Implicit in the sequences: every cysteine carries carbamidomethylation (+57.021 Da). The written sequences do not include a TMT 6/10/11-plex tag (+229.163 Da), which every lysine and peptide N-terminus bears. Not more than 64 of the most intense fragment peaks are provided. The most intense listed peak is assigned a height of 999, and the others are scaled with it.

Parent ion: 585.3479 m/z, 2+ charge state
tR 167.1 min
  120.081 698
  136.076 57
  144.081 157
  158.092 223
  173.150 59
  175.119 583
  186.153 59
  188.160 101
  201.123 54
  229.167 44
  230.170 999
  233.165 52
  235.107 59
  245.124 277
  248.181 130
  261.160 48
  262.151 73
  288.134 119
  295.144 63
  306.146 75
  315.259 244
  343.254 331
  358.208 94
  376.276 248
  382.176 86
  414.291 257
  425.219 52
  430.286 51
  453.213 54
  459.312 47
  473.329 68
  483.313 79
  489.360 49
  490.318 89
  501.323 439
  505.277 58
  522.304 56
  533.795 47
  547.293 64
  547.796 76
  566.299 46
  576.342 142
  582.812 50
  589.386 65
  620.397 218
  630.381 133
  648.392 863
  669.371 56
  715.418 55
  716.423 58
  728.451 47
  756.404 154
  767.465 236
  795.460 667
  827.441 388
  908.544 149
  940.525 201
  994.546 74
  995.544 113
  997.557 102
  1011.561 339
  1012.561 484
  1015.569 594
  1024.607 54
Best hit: LASFFLSR, 99%
Elemental formula: C53[13C]4H89N12[15N]O13
Matched intensity: 69%
Bonds covered: 7 of 7
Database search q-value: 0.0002
Species: Homo sapiens
Neutral mass: 1168.681 Da
Residues whose order the peaks leave open: none
Peak assignments: {"230.170": "intact tag", "648.392": "b4", "120.081": "Imm-F", "795.460": "b5", "175.119": "y1", "501.323": "b3", "827.441": "y7", "343.254": "b1", "245.124": "y2-NH3", "414.291": "b2", "315.259": "a1", "767.465": "a5", "158.092": "y1-NH3", "620.397": "a4", "756.404": "y6", "908.544": "b6", "576.342": "precursor-H2O²⁺", "630.381": "b4-H2O", "288.134": "int ASF-H2O", "358.208": "y3-NH3", "382.176": "int SFF", "483.313": "b3-H2O", "306.146": "int ASF", "262.151": "y2", "473.329": "a3", "295.144": "int FF", "235.107": "int SF", "505.277": "y4-NH3", "669.371": "y5", "522.304": "y4", "453.213": "int ASFF", "201.123": "int LS", "233.165": "int FL-CO", "261.160": "int FL"}

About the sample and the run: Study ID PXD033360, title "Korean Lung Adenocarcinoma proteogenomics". Organism: Homo sapiens. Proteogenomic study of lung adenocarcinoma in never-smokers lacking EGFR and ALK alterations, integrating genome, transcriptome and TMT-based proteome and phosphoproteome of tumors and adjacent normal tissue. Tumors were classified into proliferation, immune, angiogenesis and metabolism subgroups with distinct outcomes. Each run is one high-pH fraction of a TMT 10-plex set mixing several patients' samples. enzyme=trypsin. Run on Q Exactive, fragmented with HCD.